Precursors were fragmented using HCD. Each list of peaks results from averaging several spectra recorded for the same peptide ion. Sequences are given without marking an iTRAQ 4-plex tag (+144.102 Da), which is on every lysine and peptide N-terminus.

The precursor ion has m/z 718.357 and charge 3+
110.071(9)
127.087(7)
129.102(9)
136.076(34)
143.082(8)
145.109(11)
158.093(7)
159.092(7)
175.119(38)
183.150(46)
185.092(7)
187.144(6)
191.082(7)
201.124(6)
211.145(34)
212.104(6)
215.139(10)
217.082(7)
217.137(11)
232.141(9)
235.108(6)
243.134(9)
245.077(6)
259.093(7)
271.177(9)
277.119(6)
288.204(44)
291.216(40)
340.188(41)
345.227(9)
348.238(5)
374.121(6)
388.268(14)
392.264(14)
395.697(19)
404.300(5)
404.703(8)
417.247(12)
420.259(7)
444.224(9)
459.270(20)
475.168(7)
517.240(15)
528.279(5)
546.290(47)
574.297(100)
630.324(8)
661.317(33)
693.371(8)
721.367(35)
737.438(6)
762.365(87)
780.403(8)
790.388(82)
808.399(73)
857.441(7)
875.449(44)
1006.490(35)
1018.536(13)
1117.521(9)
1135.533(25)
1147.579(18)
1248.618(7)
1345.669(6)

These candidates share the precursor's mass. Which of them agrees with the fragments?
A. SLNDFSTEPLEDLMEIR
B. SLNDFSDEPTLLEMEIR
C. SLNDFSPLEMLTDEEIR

Pick C, SLNDFSPLEMLTDEEIR. Series b and y, matched ions: 14 for A, 12 for B and 20 for C.

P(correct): 99%
Peak identities: y1 at 175.119; y2 at 288.204; y3 at 417.247; y4 at 546.290; y5 at 661.317; y6 at 762.365; y7 at 875.449; y8 at 1006.490; y9 at 1135.533; y10 at 1248.618; y11 at 1345.669; y13^2+ at 790.388; b1 at 232.141; b2 at 345.227; b3 at 459.270; b4 at 574.297; b5 at 721.367; b6 at 808.399; b8 at 1018.536; b9 at 1147.579; y1-17 at 158.093; y2-17 at 271.177; y4-18 at 528.279; y7-18 at 857.441; y9-18 at 1117.521; a5 at 693.371; a6 at 780.403; internal-PL-28 at 183.150; internal-SP at 185.092; internal-LT-28 at 187.144; internal-PL at 211.145; internal-LT at 215.139; internal-TD at 217.082; internal-FS at 235.108; internal-LE at 243.134; internal-DE at 245.077; internal-EE at 259.093; internal-PLE at 340.188; internal-DEE at 374.121; internal-TDEE at 475.168; intact tag at 145.109